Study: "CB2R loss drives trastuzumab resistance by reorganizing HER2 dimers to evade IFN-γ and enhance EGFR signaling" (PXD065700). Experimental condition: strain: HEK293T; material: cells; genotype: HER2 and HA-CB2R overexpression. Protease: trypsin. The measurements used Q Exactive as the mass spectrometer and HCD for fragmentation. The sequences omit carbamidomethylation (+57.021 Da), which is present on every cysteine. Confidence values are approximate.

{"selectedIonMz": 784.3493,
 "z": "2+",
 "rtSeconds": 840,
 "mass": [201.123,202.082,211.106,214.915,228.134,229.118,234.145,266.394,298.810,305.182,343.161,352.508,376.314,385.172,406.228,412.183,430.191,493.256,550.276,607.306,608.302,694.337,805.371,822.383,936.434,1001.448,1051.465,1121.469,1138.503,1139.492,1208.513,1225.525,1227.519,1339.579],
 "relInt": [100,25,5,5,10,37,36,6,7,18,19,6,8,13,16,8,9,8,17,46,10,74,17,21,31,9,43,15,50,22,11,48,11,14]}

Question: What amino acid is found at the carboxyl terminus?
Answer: Lysine, K.

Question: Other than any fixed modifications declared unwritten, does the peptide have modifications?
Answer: No modification to report.

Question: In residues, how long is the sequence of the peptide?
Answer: Residue count: 16.

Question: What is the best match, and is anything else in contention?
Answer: DLNSSDNQSGGSTASK
Estimated probability: 99%

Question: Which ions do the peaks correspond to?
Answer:
201.123 a2
694.337 y8
1138.503 y12
1225.525 y13
607.306 y7
1051.465 y11
229.118 b2
234.145 y2
936.434 y10
202.082 int. NS
822.383 y9
343.161 b3
305.182 y3
805.371 y9-17
550.276 y6
406.228 y4
1121.469 y12-17
1339.579 y14
1208.513 y13-17
228.134 int. LN
430.191 b4
493.256 y5
412.183 b4-18
211.106 b2-18